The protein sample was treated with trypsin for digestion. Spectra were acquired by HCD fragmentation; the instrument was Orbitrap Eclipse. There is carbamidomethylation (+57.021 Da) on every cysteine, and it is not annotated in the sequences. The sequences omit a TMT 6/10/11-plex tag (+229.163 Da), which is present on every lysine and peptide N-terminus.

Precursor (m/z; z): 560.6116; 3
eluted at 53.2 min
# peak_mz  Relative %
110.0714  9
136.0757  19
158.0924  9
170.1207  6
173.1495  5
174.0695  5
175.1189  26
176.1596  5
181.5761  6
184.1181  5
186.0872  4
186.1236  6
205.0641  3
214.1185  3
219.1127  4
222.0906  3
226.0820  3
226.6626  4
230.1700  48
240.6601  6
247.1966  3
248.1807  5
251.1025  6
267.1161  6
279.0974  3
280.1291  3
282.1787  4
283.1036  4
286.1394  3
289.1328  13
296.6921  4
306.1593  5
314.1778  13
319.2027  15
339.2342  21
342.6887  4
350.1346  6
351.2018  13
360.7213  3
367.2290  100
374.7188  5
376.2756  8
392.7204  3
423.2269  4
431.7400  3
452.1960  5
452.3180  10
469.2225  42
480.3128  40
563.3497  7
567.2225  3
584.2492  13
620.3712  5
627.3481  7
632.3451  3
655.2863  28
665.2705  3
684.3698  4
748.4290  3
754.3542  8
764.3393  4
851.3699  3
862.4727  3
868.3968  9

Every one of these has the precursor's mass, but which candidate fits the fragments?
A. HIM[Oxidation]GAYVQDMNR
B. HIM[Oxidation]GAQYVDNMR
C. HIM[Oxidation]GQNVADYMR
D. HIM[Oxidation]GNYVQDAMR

HIM[Oxidation]GQNVADYMR, labeled C. Count of matched b and y ions: 9 for A, 10 for B, 15 for C and 10 for D.

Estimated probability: 0.99
Peak labels: 175.1189 -> y1, 306.1593 -> y2, 469.2225 -> y3, 584.2492 -> y4, 655.2863 -> y5, 754.3542 -> y6, 868.3968 -> y7, 367.2290 -> b1, 184.1181 -> b1²⁺, 480.3128 -> b2, 240.6601 -> b2²⁺, 627.3481 -> b3, 314.1778 -> b3²⁺, 684.3698 -> b4, 342.6887 -> b4²⁺, 158.0924 -> y1-NH3, 289.1328 -> y2-NH3, 452.1960 -> y3-NH3, 567.2225 -> y4-NH3, 851.3699 -> y7-NH3, 563.3497 -> b3-CH4SO, 620.3712 -> b4-CH4SO, 748.4290 -> b5-CH4SO, 862.4727 -> b6-CH4SO, 339.2342 -> a1, 452.3180 -> a2, 186.0872 -> internal GQ, 186.1236 -> internal NV-CO, 205.0641 -> internal M[Oxidation]G, 214.1185 -> internal NV, 251.1025 -> internal DY-CO, 279.0974 -> internal DY, 286.1394 -> internal VAD, 350.1346 -> internal ADY, 110.0714 -> H immonium, 136.0757 -> Y immonium, 230.1700 -> whole tag